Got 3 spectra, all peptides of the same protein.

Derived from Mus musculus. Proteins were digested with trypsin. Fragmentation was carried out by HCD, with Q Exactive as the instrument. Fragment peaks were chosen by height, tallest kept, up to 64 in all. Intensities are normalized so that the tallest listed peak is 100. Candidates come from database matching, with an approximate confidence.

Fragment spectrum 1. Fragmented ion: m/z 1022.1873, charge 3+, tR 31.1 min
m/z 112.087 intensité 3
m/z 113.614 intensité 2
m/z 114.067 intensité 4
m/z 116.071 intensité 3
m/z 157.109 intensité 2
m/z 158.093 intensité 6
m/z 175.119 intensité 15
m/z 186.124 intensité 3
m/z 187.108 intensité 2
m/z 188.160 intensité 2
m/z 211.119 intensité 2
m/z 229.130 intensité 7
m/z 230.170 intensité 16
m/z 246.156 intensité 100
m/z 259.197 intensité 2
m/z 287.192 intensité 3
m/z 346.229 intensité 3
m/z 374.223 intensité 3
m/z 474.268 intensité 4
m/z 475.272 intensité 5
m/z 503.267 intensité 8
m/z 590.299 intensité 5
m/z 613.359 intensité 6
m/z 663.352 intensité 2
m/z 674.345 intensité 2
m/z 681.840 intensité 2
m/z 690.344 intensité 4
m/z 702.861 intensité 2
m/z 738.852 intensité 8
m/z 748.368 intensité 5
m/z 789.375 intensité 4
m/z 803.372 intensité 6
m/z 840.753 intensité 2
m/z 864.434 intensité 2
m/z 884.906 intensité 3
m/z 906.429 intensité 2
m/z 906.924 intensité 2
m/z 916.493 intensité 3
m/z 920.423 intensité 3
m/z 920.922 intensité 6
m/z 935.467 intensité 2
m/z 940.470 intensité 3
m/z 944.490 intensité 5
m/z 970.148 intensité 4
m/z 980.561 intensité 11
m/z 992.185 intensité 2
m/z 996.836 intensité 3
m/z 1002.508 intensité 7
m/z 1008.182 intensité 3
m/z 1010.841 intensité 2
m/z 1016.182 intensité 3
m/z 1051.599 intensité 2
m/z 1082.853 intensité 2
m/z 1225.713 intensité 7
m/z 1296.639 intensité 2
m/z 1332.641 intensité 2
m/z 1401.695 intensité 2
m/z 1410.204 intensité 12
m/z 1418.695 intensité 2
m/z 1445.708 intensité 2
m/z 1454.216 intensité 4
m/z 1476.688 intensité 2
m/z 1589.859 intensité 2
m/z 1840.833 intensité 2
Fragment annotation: R-NH3 immonium (112.087), y1-H2O (157.109), y1-NH3 (158.093), y1 (175.119), y2-NH3 (229.130), tag ion (230.170), y2 (246.156), a1 (259.197), b1 (287.192), a2 (346.229), b2 (374.223), y4 (474.268), a3 (475.272), b3 (503.267), b4 (590.299), y9^2+ (613.359), y6 (674.345), b12^2+ (738.852), b6 (748.368), b13^2+ (803.372), b14^2+ (884.906), a8 (916.493), b15^2+ (920.423), b15^2+ 13C (920.922), b8 (944.490), p-H2O^3+ (1016.182), y9 (1225.713), b22-NH3^2+ (1401.695), b22^2+ (1410.204), b23^2+ (1445.708), b12 (1476.688)
Putative peptide: (tmt)-GSESTGPVTC(cam)RDEYAPPK(tmt)AELDAR
Probability correct: 99%

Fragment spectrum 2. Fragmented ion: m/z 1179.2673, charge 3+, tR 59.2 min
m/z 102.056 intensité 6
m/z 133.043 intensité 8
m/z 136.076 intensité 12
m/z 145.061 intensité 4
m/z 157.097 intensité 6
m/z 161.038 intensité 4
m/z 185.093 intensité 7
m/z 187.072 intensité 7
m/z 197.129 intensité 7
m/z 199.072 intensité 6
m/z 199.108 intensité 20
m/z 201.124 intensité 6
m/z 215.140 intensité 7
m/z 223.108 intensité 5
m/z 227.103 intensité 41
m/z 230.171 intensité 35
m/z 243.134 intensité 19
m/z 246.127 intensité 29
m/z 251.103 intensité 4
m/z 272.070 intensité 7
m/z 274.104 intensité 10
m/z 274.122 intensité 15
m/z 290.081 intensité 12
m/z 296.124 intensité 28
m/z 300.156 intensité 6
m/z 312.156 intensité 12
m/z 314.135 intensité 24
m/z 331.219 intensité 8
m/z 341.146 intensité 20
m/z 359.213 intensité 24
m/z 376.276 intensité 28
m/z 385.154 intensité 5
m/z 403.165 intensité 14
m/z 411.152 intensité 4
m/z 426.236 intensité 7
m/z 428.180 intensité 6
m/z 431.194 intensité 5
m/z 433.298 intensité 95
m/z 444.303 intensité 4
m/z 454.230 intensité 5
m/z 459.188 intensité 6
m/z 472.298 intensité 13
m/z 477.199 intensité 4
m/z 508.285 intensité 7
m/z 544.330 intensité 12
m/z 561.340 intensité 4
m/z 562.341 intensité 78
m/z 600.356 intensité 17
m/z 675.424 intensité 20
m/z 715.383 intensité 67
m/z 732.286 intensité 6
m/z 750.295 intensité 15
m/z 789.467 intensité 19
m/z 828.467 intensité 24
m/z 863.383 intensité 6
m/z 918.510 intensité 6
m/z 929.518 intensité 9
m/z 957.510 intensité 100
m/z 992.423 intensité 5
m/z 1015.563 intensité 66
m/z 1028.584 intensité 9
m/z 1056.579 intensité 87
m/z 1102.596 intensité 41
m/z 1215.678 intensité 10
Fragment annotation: E immonium (102.056), C(cam) immonium (133.043), Y immonium (136.076), internal SG (145.061), internal SP-CO (157.097), internal SP (185.093), internal GE (187.072), internal VP (197.129), internal PE-CO (199.108), internal IS (201.124), internal IE-CO (215.140), internal SY-CO (223.108), internal PE (227.103), tag ion (230.171), internal IE (243.134), internal C(cam)I-CO (246.127), internal SY (251.103), internal EC(cam)-H2O (272.070), internal SGE (274.104), internal C(cam)I (274.122), internal EC(cam) (290.081), internal PES-H2O (296.124), internal GEL (300.156), internal PES (314.135), a1 (331.219), internal PEN (341.146), b1 (359.213), y1 (376.276), internal LEC(cam)-H2O (385.154), internal LEC(cam) (403.165), internal SPEN (428.180), y2 (433.298), a2 (444.303), internal PENI (454.230), b2 (472.298), internal PESY (477.199), y7^2+ (508.285), y3-H2O (544.330), y3 (562.341), b3 (600.356), y4 (675.424), b4 (715.383), y5 (789.467), b5 (828.467), y6 (918.510), a6 (929.518), b6 (957.510), y7 (1015.563), a7 (1028.584), b7 (1056.579), y8 (1102.596), y9 (1215.678)
Putative peptide: (tmt)-ELQDIEVPESYSGELEC(cam)IISPENIEGK(tmt)
Probability correct: 99%

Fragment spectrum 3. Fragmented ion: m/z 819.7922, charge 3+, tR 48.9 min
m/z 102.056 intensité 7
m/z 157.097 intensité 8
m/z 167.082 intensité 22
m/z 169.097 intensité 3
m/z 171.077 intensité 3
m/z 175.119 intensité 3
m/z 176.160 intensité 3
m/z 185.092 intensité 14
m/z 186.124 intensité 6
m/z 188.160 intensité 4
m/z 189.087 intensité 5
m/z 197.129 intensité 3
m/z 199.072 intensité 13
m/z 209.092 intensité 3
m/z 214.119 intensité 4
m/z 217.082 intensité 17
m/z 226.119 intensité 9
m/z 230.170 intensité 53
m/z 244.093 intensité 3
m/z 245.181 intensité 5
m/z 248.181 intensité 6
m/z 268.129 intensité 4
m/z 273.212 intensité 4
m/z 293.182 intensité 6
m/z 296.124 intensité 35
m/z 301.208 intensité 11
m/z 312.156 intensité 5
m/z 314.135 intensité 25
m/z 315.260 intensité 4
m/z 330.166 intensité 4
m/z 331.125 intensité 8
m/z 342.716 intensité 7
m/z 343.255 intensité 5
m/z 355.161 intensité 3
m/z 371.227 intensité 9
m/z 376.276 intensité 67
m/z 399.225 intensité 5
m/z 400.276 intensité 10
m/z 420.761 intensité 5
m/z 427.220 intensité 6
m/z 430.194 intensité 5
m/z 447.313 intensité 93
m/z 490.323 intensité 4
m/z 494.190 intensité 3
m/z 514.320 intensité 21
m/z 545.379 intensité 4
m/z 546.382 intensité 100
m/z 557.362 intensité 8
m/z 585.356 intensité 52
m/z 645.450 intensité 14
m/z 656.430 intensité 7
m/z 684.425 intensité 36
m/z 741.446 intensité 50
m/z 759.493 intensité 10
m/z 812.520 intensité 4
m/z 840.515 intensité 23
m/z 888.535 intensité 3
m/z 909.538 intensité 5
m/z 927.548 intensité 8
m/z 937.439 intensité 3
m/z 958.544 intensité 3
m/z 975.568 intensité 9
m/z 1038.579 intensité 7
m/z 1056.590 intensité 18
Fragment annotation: E immonium (102.056), internal VG (157.097), internal PS-H2O (167.082), internal PS (185.092), internal VN-CO (186.124), internal SE-CO (189.087), internal SE-H2O (199.072), internal VN (214.119), internal SE (217.082), tag ion (230.170), internal EN (244.093), a1 (273.212), internal SEP-H2O (296.124), b1 (301.208), internal SEI-H2O (312.156), internal SEP (314.135), internal SEI (330.166), internal SEN (331.125), y1 (376.276), b2 (400.276), internal PSEI (427.220), internal SENV (430.194), y2 (447.313), b3 (514.320), y3 (546.382), a4 (557.362), b4 (585.356), y4 (645.450), a5 (656.430), b5 (684.425), b6 (741.446), y5 (759.493), a7 (812.520), b7 (840.515), y6 (888.535), b8-H2O (909.538), b8 (927.548), y7-NH3 (958.544), y7 (975.568), b9-H2O (1038.579), b9 (1056.590)
Putative peptide: (tmt)-AVNAVGVSEPSEISENVVAK(tmt)
Probability correct: 99%

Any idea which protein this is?
Titin (Ttn, A2ASS6).